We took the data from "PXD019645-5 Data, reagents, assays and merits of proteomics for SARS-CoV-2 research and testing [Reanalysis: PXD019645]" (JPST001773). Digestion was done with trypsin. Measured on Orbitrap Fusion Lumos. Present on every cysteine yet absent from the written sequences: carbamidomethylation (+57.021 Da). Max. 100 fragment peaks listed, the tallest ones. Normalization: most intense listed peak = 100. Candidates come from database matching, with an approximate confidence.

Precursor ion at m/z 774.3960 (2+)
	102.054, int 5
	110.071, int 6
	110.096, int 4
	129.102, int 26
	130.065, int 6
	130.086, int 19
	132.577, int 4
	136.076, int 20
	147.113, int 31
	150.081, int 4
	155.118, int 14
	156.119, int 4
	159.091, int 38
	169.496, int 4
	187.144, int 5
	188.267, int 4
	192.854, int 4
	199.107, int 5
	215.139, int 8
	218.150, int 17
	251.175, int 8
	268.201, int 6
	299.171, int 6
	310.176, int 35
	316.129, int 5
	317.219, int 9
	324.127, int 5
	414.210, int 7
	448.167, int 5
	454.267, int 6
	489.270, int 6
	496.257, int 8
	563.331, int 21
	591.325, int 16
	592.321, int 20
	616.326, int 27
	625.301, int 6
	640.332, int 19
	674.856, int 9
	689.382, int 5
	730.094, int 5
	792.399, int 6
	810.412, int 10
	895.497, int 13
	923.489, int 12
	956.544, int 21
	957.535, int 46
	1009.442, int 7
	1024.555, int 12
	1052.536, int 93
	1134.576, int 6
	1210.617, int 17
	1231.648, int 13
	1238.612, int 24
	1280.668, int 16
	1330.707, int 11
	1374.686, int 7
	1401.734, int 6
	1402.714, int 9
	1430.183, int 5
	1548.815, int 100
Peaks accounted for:
ion	m/z
imm E	102.054
y1-H2O	129.102
y1-NH3	130.086
imm Y	136.076
y1	147.113
imm W	159.091
y2	310.176
b4	414.210
y3	496.257
y4	625.301
b8-H2O	792.399
b8	810.412
a9	895.497
b9	923.489
b10	1052.536
y9	1134.576
a11	1210.617
b11	1238.612
Best hit: AEGRPTPTIEWYK [99%]
PTMs: none; Formula: C71H106N18O21; Precursor error: -0.4 ppm; Cleavages seen: 6 of 12; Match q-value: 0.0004; Observed mass: 1546.777 Da